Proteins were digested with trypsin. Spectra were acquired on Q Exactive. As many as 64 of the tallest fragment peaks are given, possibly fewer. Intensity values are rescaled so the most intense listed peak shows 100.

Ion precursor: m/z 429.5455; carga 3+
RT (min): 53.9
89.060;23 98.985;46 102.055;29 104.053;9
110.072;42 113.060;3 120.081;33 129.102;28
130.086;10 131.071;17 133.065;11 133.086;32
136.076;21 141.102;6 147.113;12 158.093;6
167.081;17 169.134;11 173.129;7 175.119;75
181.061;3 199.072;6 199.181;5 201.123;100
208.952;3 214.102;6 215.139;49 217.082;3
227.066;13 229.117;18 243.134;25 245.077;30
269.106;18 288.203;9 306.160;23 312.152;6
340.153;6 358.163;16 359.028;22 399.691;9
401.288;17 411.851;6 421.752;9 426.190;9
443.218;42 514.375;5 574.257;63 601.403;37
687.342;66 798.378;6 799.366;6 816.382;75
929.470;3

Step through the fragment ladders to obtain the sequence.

The precursor appears at m/z 429.5455 with charge 3+; its neutral mass is 1285.615 Da.

Series: y; read from: C-terminus; start: water plus a proton (19.018):
y1 175.119: +156.101 = R
y2 306.160: +131.041 = M
y3 443.218: +137.058 = H
y4 574.257: +131.039 = M
y5 687.342: +113.085 = L/I
y6 816.382: +129.040 = E
y7 929.470: +113.088 = L/I
MH+ - last y ion: 357.15 = a gap (residues unknown)

b series, reading in from the N-terminus, initial value a proton (1.007):
b2 243.134: +242.127 = a gap that could be E + L/I, or K + N
b3 358.163: +115.029 = D

Putting the steps together: <242.127>DLELMHMR. This is not a full sequence. Each L may be isoleucine.

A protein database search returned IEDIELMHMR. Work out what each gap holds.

The gap of 242.127 is IE, calculated 242.127.
The peptide's calculated mass is 1285.616 Da.

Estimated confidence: very strong, 99%
Peak annotations:
175.12 y1 +R
306.16 y2 +M
443.22 y3 +H
574.26 y4 +M
687.34 y5 +L
816.38 y6 +E
929.47 y7 +I
243.13 b2 +IE
358.16 b3 +D
158.09 y1-NH3
426.19 y3-NH3
798.38 y6-H2O
799.37 y6-NH3
399.69 y6-H2O++
340.15 b3-H2O
215.14 a2
201.12 internal DI-CO
217.08 internal ED-CO
227.07 internal ED-H2O
229.12 internal DI
245.08 internal ED
269.11 internal MH
102.06 imm(E)
104.05 imm(M)
110.07 imm(H)